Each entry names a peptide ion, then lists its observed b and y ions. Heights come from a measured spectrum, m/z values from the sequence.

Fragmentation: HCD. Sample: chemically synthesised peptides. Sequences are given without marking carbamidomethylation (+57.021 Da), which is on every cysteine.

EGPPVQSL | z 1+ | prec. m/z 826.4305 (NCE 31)
132.1019 (30) y1
284.1241 (70) b3
347.1925 (70) y3
381.1768 (50) b4
480.2453 (260) b5
543.3137 (160) y5
608.3038 (150) b6
640.3665 (999) y6
695.3359 (50) b7

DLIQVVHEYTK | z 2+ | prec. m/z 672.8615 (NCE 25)
147.1128 (150) y1
229.1183 (789) b2
248.1605 (160) y2
342.2024 (390) b3
411.2238 (140) y3
438.2347 (10) y7^2
470.2609 (280) b4
502.2640 (360) y8^2
540.2664 (210) y4
558.8060 (999) y9^2
569.3293 (240) b5
599.8088 (20) b10^2
615.3481 (180) y10^2
668.3978 (100) b6
677.3253 (450) y5
776.3937 (689) y6
805.4567 (100) b7
875.4622 (639) y7
934.4993 (110) b8
1003.5208 (849) y8
1097.5626 (140) b9
1116.6047 (230) y9
1198.6102 (110) b10

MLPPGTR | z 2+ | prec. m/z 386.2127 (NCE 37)
175.1190 (260) y1
215.6241 (230) y4^2
245.1318 (30) b2
264.1505 (230) y5^2
276.1666 (40) y2
333.1881 (120) y3
430.2408 (999) y4
527.2936 (500) y5
640.3777 (10) y6

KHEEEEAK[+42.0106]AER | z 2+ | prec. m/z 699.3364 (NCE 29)
175.1190 (30) y1
266.1612 (100) b2
375.1987 (20) y3
395.2037 (30) b3
524.2463 (20) b4
545.3042 (20) y4
616.3413 (40) y5
635.2889 (999) y10^2
653.2889 (10) b5
745.3839 (40) y6
874.4265 (60) y7
1003.4691 (140) y8
1023.4742 (10) b8
1132.5117 (320) y9
1223.5538 (10) b10
1269.5706 (50) y10

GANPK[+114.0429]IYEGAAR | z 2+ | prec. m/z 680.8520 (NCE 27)
129.0659 (20) b2
175.1190 (20) y1
243.1088 (30) b3
374.2146 (50) y4
503.2572 (50) y5
511.2749 (30) y8^2
559.8013 (999) y9^2
582.2994 (20) b5
616.8228 (180) y10^2
666.3206 (190) y6
695.3835 (30) b6
779.4046 (160) y7
987.4894 (20) b8
1021.5425 (30) y8
1118.5953 (180) y9

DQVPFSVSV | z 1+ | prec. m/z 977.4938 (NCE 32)
205.1183 (170) y2
244.0928 (919) b2
343.1612 (340) b3
391.2187 (70) y4
440.2140 (70) b4
538.2871 (30) y5
587.2824 (30) b5
635.3399 (999) y6
674.3144 (130) b6
734.4083 (80) y7
773.3828 (60) b7
860.4149 (20) b8

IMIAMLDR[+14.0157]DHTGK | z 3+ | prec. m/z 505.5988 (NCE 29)
147.1128 (20) y1
204.1343 (40) y2
245.1318 (200) b2
279.1375 (679) y5^2
305.1819 (70) y3
442.2408 (40) y4
478.2514 (40) y8^2
543.7717 (110) y9^2
579.2902 (390) y10^2
635.8323 (999) y11^2
701.3525 (370) y12^2
727.3846 (20) y6
842.4115 (20) y7
955.4955 (20) y8
1086.5360 (40) y9
1157.5731 (20) y10

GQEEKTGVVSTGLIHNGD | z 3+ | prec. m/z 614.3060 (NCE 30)
134.0448 (301) y1
186.0873 (396) b2
191.0663 (63) y2
305.1092 (63) y3
315.1299 (63) b3
363.1825 (32) y7^2
413.7063 (95) y8^2
415.2061 (79) b8^2
442.1681 (587) y4
444.1725 (79) b4
457.2223 (32) y9^2
464.7404 (48) b9^2
506.7565 (32) y10^2
508.2564 (32) b10^2
555.2521 (380) y5
587.2910 (48) b12^2
668.3362 (159) y6
673.3151 (48) b6
700.3750 (79) b14^2
725.3577 (698) y7
730.3366 (222) b7
763.8941 (95) y15^2
826.4053 (365) y8
828.4154 (174) y16^2
829.4050 (999) b8
913.4374 (634) y9
928.4734 (238) b9
1012.5058 (111) y10
1173.5746 (32) b12

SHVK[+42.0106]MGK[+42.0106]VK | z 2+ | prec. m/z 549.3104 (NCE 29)
147.1128 (330) y1
225.0982 (999) b2
324.1666 (380) b3
426.7234 (40) b7^2
473.3082 (220) y4
505.7944 (330) y8^2
604.3487 (230) y5
625.3126 (80) b5
774.4542 (579) y6
852.4396 (200) b7
873.5226 (859) y7
951.5081 (180) b8

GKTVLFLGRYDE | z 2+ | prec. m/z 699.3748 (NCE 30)
186.1237 (738) b2
263.0874 (24) y2
287.1714 (238) b3
386.2398 (262) b4
426.1507 (36) y3
486.8031 (36) b9^2
499.3239 (155) b5
582.2518 (83) y4
625.8482 (95) b11^2
639.2733 (476) y5
646.3923 (59) b6
670.8641 (48) y11^2
752.3574 (535) y6
759.4763 (59) b7
899.4258 (963) y7
1012.5098 (999) y8
1111.5782 (416) y9
1212.6259 (523) y10

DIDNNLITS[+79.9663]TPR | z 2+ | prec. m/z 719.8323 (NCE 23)
175.1190 (100) y1
229.1183 (210) b2
272.1717 (370) y2
344.1452 (80) b3
373.2194 (60) y3
458.1881 (90) b4
540.2178 (340) y4
572.2311 (330) b5
605.7768 (170) y10^2
641.2654 (819) y5
685.3151 (569) b6
754.3495 (999) y6
798.3992 (220) b7
867.4335 (360) y7
981.4765 (180) y8
1095.5194 (180) y9
1210.5464 (370) y10